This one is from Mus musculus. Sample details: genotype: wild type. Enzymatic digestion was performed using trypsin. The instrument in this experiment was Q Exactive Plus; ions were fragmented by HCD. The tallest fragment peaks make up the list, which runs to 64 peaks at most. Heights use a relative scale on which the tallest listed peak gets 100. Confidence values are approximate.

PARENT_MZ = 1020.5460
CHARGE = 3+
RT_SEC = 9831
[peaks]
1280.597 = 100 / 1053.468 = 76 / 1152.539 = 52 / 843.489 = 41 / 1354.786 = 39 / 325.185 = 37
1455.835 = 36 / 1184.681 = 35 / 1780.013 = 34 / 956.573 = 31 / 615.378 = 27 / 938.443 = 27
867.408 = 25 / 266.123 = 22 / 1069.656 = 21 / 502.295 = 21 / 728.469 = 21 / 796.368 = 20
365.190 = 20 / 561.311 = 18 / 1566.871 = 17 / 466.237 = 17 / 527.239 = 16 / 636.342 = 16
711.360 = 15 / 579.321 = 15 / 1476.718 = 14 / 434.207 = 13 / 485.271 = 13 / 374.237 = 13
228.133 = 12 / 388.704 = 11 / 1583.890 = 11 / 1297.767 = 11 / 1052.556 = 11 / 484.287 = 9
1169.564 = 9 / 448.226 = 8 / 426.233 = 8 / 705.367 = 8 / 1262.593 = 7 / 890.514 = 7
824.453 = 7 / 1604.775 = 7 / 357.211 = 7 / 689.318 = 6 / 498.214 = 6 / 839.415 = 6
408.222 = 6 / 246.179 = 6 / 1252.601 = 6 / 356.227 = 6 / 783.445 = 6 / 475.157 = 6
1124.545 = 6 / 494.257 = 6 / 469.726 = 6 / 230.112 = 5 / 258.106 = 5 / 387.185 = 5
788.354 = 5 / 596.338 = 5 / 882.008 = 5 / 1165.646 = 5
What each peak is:
m/z 246.18: y2 +VK
m/z 374.24: y3 +Q
m/z 502.30: y4 +Q
m/z 615.38: y5 +L
m/z 843.49: y7 +DI
m/z 956.57: y8 +L
m/z 1069.66: y9 +L
m/z 1184.68: y10 +D
m/z 1297.77: y11 +L
m/z 1354.79: y12 +G
m/z 1455.84: y13 +T
m/z 1583.89: y14 +Q
m/z 1780.01: y16 +PV
m/z 890.51: y16 2+
m/z 266.12: b2 +[Carbamidomethyl]-AH
m/z 365.19: b3 +V
m/z 466.24: b4 +T
m/z 579.32: b5 +L
m/z 636.34: b6 +G
m/z 796.37: b7 +C[Carbamidomethyl]
m/z 867.41: b8 +A
m/z 434.21: b8 2+
m/z 938.44: b9 +A
m/z 469.73: b9 2+
m/z 1053.47: b10 +D
m/z 527.24: b10 2+
m/z 1152.54: b11 +V
m/z 1280.60: b12 +Q
m/z 1476.72: b14 +PV
m/z 1604.78: b15 +Q
m/z 356.23: y3-H2O
m/z 357.21: y3-NH3
m/z 484.29: y4-H2O
m/z 485.27: y4-NH3
m/z 1566.87: y14-NH3
m/z 783.45: y14-H2O 2+
m/z 448.23: b4-H2O
m/z 561.31: b5-H2O
m/z 1262.59: b12-H2O
m/z 839.42: a8
m/z 1124.55: a11
m/z 1252.60: a12
m/z 228.13: int. VQ
m/z 230.11: int. QT
m/z 258.11: int. AAD
m/z 325.19: int. VQP
m/z 387.19: int. TGLD
m/z 426.23: int. PVQT
m/z 596.34: int. PVQTGL
Assignment: [Carbamidomethyl]-AHVTLGC[Carbamidomethyl]AADVQPVQTGLDLLDILQQVK
Estimated confidence: 50%
Other contenders: AH[Carbamidomethyl]VTLGC[Carbamidomethyl]AADVQPVQTGLDLLDILQQVK, probability 25%
Precursor neutral mass: 3058.616 Da